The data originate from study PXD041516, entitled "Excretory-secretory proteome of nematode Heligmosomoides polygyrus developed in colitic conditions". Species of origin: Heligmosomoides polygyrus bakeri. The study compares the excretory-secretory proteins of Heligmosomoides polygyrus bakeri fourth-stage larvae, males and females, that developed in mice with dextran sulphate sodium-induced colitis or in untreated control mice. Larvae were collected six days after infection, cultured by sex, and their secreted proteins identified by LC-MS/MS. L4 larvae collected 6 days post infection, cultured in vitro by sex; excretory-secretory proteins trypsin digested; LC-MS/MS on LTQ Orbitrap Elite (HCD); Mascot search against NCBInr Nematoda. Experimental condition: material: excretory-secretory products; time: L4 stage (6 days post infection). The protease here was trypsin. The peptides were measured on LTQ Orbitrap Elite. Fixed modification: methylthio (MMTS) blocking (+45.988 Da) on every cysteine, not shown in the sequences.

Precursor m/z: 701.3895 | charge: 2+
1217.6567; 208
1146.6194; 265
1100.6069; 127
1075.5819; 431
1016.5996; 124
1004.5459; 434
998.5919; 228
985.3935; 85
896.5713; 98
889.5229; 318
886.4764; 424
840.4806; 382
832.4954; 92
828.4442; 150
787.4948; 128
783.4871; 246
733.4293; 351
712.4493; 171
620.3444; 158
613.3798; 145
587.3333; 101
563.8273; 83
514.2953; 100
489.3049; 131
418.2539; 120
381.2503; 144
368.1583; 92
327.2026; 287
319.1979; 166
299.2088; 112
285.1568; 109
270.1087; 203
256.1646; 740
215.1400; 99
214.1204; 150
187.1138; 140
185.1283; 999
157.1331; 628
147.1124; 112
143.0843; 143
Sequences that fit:
1. ALAAADGVLMAVATK [99%]
Mods: none | Elemental formula: C61H108N16O19S | Theoretical neutral mass: 1400.7697 Da | Mass error: -3.8 ppm | Residues whose order the peaks leave open: A1-L2, A11-V12, A13-T14
Matched peaks: 185.1283 = b2 | 256.1646 = b3 | 157.1331 = a2 | 1004.5459 = y10 | 1075.5819 = y11 | 733.4293 = y7 | 889.5229 = y9 | 327.2026 = b4 | 1146.6194 = y12 | 1217.6567 = y13 | 319.1979 = y3 | 620.3444 = y6 | 214.1204 = AAA internal | 489.3049 = y5 | 299.2088 = a4 | 147.1124 = y1 | 832.4954 = y8